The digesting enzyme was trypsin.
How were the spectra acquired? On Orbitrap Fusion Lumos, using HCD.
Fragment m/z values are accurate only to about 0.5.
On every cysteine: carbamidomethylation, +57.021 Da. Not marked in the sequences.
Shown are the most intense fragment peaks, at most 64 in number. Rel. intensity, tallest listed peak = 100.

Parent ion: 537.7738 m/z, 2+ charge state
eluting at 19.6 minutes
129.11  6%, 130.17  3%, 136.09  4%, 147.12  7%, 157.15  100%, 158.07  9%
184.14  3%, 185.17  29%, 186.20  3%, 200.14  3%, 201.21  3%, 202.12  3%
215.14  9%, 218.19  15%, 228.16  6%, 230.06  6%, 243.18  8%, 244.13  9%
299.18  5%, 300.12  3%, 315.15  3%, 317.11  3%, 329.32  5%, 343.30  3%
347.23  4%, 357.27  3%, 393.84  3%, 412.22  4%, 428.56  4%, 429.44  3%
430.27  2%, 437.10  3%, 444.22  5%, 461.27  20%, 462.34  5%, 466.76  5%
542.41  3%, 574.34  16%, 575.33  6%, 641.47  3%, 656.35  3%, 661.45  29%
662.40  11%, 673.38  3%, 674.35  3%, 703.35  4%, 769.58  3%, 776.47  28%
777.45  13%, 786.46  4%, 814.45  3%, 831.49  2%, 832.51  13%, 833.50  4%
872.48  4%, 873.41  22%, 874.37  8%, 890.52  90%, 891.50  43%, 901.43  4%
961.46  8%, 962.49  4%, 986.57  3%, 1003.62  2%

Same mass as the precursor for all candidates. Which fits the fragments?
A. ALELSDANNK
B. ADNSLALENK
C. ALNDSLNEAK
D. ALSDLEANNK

Choice C, ALNDSLNEAK.

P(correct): 99%
Labelled peaks: y1-H2O at 129.11 | y1 at 147.12 | a2 at 157.15 | b2 at 185.17 | y2-H2O at 200.14 | y2-NH3 at 201.21 | y2 at 218.19 | b3 at 299.18 | y3 at 347.23 | y4-NH3 at 444.22 | y4 at 461.27 | y4 iso1 at 462.34 | y5 at 574.34 | y5 iso1 at 575.33 | y6 at 661.45 | y6 iso1 at 662.40 | y7 at 776.47 | y7 iso1 at 777.45 | y8-H2O at 872.48 | y8-NH3 at 873.41 | y8-NH3 iso1 at 874.37 | y8 at 890.52 | y8 iso1 at 891.50 | y9-NH3 at 986.57 | y9 at 1003.62